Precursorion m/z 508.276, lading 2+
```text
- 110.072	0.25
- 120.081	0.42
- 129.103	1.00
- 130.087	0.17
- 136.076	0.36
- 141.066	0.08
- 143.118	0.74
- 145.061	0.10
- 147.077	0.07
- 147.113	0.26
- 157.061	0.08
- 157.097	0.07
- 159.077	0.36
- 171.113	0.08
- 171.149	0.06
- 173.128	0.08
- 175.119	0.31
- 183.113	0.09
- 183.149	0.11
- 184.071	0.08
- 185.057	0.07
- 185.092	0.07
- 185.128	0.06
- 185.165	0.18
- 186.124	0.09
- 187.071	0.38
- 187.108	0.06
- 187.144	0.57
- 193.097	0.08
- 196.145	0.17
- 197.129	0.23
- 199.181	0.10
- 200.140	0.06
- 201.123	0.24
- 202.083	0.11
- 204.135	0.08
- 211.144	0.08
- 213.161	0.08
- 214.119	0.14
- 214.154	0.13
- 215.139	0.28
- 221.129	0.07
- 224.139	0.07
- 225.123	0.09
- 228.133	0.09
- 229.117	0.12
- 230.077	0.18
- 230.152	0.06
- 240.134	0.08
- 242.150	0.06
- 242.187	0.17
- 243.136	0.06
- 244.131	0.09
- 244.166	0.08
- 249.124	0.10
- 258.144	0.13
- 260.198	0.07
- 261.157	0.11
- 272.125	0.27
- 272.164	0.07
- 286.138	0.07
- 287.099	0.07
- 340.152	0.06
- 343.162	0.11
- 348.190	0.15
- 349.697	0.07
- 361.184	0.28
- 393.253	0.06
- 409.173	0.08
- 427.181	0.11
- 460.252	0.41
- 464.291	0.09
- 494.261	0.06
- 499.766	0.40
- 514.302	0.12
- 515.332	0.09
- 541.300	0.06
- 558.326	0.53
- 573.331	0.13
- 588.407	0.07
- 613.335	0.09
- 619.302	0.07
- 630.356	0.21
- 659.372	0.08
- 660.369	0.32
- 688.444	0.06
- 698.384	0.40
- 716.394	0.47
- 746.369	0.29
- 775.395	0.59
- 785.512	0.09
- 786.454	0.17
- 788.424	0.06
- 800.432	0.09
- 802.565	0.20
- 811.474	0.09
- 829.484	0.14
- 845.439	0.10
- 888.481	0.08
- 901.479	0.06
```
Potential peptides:
* DALGTPLSNK (very high, 99%)
Modified residues: none
Molecular formula: C43H74N12O16
Monoisotopic mass: 1014.5346 Da
Bond coverage: 7 of 9
Taxon: Saccharomyces cerevisiae
Cleavage: one end was not made by the enzyme
Residues whose order the peaks leave open: D1-A2, P6-L7
Fragment assignments:
- 147.113: y1
- 261.157: y2
- 348.190: y3
- 558.326: y5
- 659.372: y6
- 716.394: y7
- 829.484: y8
- 187.071: b2
- 129.103: y1-H2O
- 130.087: y1-NH3
- 244.131: y2-NH3
- 541.300: y5-NH3
- 698.384: y7-H2O
- 349.697: y7-H2O^2+
- 811.474: y8-H2O
- 159.077: a2
- 272.164: a3
- 499.766: p-NH3^2+
- 242.150: internal ALG

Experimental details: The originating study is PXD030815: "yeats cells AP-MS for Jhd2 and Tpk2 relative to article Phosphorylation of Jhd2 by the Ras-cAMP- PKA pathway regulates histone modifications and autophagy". Sample species: Saccharomyces cerevisiae. The proteins were cleaved with trypsin. Instrument: Q Exactive HF (fragmentation by HCD).